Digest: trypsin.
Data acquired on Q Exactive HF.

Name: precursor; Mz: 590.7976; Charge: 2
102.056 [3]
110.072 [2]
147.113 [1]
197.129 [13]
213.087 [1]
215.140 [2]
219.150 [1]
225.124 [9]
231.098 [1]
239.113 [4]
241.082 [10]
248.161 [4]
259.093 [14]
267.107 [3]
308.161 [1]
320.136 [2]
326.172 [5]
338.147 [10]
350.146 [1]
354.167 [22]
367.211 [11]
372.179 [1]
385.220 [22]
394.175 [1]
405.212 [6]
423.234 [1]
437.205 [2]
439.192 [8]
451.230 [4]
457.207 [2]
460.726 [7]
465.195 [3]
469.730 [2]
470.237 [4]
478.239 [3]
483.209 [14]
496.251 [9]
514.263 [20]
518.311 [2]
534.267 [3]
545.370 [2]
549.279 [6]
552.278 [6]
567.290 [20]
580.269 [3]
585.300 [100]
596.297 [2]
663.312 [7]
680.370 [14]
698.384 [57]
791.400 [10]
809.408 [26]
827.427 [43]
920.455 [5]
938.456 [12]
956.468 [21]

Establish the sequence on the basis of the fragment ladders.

At charge 2+, a precursor m/z of 590.7976 gives a neutral mass of 1179.581 Da.

Beginning at water plus a proton (19.018), read the y ions from the C-terminus:
y1 147.113: +128.095 = K
y2 248.161: +101.048 = T
y3 385.220: +137.059 = H
y4 514.263: +129.043 = E
y5 585.300: +71.037 = A
y6 698.384: +113.084 = L/I
y7 827.427: +129.043 = E
y8 956.468: +129.041 = E
Going from the last y ion to the whole peptide (MH+): 224.12 = a stretch of undetermined residues

We read the b series from the N-terminus, starting from a proton (1.007):
b(n) 225.124: +224.117 = a stretch of undetermined residues
b(n) 354.167: +129.043 = E
b(n) 483.209: +129.042 = E
b(n) 596.297: +113.088 = L/I

Result: <224.117>EELAEHTK, incomplete where a mass is shown. Leu and Ile weigh the same, so both are written L.

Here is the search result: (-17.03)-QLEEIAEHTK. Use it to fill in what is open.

Gap 224.117 -> (-17.03)-QL (224.116)
Its calculated mass is 1179.577 Da, and the precursor gives 1179.581.

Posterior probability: 99%
Interpreted peaks: 102.06 [imm E], 110.07 [imm H], 147.11 [y1], 197.13 [a2], 225.12 [b2], 231.10 [internal-EE-CO], 239.11 [internal-HT], 241.08 [internal-EE-H2O], 248.16 [y2], 259.09 [internal-EE], 267.11 [internal-EH], 320.14 [internal-AEH-H2O], 326.17 [a3], 338.15 [internal-AEH], 354.17 [b3], 367.21 [y3-H2O], 372.18 [internal-LEE], 385.22 [y3], 405.21 [y7-H2O++], 439.19 [internal-AEHT], 451.23 [internal-IAEH], 465.20 [b4-H2O], 469.73 [y8-H2O++], 483.21 [b4], 496.25 [y4-H2O], 514.26 [y4], 567.29 [y5-H2O], 585.30 [y5], 596.30 [b5], 680.37 [y6-H2O], 698.38 [y6], 827.43 [y7], 938.46 [y8-H2O], 956.47 [y8]